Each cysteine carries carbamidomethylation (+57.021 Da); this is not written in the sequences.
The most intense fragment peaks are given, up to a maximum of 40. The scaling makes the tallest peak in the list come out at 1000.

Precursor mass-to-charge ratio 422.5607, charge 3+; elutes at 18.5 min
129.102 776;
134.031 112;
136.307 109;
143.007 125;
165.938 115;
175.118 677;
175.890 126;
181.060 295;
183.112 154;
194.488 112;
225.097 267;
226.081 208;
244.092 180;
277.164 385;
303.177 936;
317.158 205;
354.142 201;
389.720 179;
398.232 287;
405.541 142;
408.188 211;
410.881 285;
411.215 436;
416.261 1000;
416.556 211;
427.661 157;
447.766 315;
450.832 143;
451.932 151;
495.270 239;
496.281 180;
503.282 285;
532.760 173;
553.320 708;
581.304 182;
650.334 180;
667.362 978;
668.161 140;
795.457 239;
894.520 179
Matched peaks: y3 = 416.26, y5 = 667.36, y2 = 303.18, y4 = 553.32, y1 = 175.12, y4^2 = 277.16, y7^2 = 447.77, y6^2 = 398.23, y8-H2O^2 = 503.28, b2-H2O = 225.10, y6 = 795.46, parent-H2O^3 = 416.56, b2-NH3 = 226.08, b3-H2O = 354.14, b5-H2O = 581.30, y5-NH3 = 650.33, internal-NE = 244.09, y6-NH3^2 = 389.72, y7 = 894.52
Peptide: QNEVKNHLQR (0.99)
Mods: none
Chemical formula: C52H88N20O17
Error: -2.7 ppm
Share of listed intensity explained: 63%
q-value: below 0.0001
Source protein: RNA methyltransferase, TrmA family (Fjoh_2500, A5FGZ1)
Residues the ladder does not order: Q1-E3

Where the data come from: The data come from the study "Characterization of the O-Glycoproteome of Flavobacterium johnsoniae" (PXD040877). Organism: Flavobacterium johnsoniae UW101. Recorded for this sample: strain: UW101; extract: SDS-PAGE gel bands, trypsin digest. Cleavage enzyme: trypsin. These spectra were measured on Orbitrap Fusion Lumos.